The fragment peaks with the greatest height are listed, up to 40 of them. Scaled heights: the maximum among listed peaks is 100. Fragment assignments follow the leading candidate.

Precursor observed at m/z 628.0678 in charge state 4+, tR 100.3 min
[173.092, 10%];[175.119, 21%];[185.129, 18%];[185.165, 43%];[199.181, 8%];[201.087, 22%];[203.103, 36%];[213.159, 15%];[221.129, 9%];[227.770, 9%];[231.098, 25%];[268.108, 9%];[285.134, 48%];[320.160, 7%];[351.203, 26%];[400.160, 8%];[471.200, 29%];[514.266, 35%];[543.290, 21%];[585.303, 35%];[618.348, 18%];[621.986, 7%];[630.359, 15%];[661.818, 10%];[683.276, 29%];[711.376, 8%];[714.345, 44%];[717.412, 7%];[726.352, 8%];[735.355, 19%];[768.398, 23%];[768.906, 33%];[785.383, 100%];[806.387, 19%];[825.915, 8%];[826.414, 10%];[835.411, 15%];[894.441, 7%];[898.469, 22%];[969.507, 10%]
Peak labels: 351.203: y3 +GFK, 514.266: y4 +Y, 585.303: y5 +A, 714.345: y6 +E, 785.383: y7 +A, 898.469: y8 +L, 969.507: y9 +A, 285.134: b2 +FH, 471.200: b4 +GE, 683.276: b6 +PD, 661.818: b12^2, 735.355: b13^2 +F, 806.387: b15^2 +AA, 726.352: b13-H2O^2, 173.092: int AT, 185.129: int LA, 201.087: int AE, 320.160: int ATF
Call: FHGEPDPEKLATFAALAEAYGFK
Est. probability: 99%
Modified residues: none | Monoisotopic mass: 2508.2325 Da | Source protein: Ribonuclease R (rnr, Q1D4N8) | Protein positions: 568-590 | Taxon: Myxococcus xanthus | Measured neutral mass: 2508.242 Da | Stretches of unproven order: F1-H2, G3-E4, P5-D6, P7-T12, G21-K23

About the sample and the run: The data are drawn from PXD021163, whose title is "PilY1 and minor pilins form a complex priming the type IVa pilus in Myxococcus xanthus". Sampled organism(s): Myxococcus xanthus DK 1622. The sample: strain: DK1622 derivative. Digestion was done with trypsin. Instrument used: Q Exactive.